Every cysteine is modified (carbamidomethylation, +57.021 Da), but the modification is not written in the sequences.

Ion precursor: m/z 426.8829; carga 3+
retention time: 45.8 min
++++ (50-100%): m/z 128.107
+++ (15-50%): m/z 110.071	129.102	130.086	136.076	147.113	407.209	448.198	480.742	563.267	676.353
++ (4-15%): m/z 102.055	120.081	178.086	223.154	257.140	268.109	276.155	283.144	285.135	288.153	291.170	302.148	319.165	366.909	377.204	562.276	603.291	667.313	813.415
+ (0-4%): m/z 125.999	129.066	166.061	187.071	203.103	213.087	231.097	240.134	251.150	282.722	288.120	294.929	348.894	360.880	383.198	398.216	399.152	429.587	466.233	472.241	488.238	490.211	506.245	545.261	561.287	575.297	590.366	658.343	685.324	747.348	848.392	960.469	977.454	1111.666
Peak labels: 128.107 [a1]; 563.267 [y5]; 110.071 [immonium H]; 407.209 [y7^2]; 136.076 [immonium Y]; 676.353 [y6]; 147.113 [y1]; 129.102 [y1-H2O]; 480.742 [y8^2]; 448.198 [internal-YFH]; 130.086 [y1-NH3]; 285.135 [internal-FH]; 813.415 [y7]; 291.170 [a2]; 562.276 [y9^2]; 377.204 [y3]; 120.081 [immonium F]; 102.055 [immonium E]; 319.165 [b2]; 257.140 [internal-FH-CO]; 276.155 [y2]; 302.148 [b4^2]; 603.291 [b4]; 223.154 [internal-HI-CO]; 960.469 [y8]; 187.071 [internal-GE]; 545.261 [y5-H2O]; 398.216 [internal-FHI]; 506.245 [y4]; 288.120 [internal-GET]; 466.233 [b3]; 658.343 [y6-H2O]; 251.150 [internal-HI]; 203.103 [internal-ET-CO]; 231.097 [internal-ET]; 575.297 [a4]; 213.087 [internal-ET-H2O]; 488.238 [y4-H2O]
Best candidate: [Acetyl]-LYFHIGETEK
Est. probability: 0.99
PTMs: acetylation on the N-terminus
Formula: C60H87N13O18
Theoretical neutral mass: 1277.6292 Da
Mass error: -1.8 ppm
Share of listed intensity explained: 85%
Bond coverage: 9 of 9
Neutral mass: 1277.627 Da

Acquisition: The sample was prepared from Homo sapiens. Ions fragmented via HCD.